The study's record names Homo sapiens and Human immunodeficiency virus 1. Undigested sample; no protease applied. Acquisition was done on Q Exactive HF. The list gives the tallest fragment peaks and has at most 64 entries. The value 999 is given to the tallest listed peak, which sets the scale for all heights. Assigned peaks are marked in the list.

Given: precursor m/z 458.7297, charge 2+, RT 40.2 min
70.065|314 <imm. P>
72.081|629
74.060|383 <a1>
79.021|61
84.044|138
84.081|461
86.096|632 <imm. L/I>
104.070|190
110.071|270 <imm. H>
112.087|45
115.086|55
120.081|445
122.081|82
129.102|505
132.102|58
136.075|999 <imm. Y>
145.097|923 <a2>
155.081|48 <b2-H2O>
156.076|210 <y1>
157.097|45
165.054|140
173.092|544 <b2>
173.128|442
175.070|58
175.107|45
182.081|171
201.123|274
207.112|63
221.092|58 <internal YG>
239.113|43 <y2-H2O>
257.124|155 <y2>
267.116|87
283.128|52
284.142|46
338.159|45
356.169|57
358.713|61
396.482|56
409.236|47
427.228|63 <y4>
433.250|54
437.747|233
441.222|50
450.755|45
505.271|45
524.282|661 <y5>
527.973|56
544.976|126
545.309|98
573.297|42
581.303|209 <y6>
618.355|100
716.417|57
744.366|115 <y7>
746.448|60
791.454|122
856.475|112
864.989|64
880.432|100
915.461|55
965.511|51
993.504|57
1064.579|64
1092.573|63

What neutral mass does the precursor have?
From (m/z − 1.00728) × 2 we get 915.445 Da.

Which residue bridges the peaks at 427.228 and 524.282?
The step is 97.054; proline (P) has residue mass 97.053 and matches it.

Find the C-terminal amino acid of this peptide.
Histidine (H).

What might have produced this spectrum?
TAYGPGLTH
Confidence in the match: very high

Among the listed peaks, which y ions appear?
y1, y2, y4, y5, y6 and y7.